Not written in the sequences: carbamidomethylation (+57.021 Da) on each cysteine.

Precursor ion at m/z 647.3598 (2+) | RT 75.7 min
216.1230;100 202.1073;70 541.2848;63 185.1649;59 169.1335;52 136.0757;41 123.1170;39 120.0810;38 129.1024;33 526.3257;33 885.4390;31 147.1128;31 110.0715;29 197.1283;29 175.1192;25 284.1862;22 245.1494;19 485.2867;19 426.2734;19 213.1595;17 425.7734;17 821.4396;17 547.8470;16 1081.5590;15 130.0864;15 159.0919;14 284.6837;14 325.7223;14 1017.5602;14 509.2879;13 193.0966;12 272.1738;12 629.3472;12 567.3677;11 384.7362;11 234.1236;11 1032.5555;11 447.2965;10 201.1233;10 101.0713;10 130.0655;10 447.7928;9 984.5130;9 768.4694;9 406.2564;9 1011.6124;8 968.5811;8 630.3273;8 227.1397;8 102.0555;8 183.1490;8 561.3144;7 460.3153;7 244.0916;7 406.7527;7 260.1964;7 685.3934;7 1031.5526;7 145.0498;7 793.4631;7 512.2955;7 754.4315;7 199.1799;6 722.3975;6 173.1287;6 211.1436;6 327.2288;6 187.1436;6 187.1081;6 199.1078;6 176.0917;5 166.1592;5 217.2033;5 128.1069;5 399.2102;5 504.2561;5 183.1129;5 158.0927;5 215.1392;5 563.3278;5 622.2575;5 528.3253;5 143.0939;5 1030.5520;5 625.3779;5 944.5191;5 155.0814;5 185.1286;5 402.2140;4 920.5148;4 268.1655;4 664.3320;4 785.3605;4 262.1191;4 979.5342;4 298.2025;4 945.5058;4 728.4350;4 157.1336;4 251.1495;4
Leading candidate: VLPVYM[Oxidation]N[Deamidated]SLLK [very strong, 98%]
Modifications: oxidation on M6 and deamidation on N7
Elemental formula: C60H100N12O17S
Backbone bonds with an ion: 6 of 10
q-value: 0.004
Protein's organism: Mus musculus
Observed mass: 1292.705 Da
Order not shown by the fragments: V1-L2, Y5-N7, S8-L9
Assigned peaks:
147.1128 → y1
260.1964 → y2
460.3153 → y4
885.4390 → y7
984.5130 → y8
1081.5590 → y9
541.2848 → y9(2+)
213.1595 → b2
129.1024 → y1-18
130.0864 → y1-17
821.4396 → y7-64
920.5148 → y8-64
1017.5602 → y9-64
509.2879 → y9-64(2+)
185.1649 → a2
622.2575 → PVYM[Oxidation]N[Deamidated] internal
136.0757 → immonium Y

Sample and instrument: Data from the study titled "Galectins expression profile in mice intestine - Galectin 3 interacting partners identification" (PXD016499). Source species: Mus musculus. Conditions of this sample: strain: C57BL/6; material: jejunum enterocytes. The proteins had been digested by trypsin. Precursors were fragmented using HCD.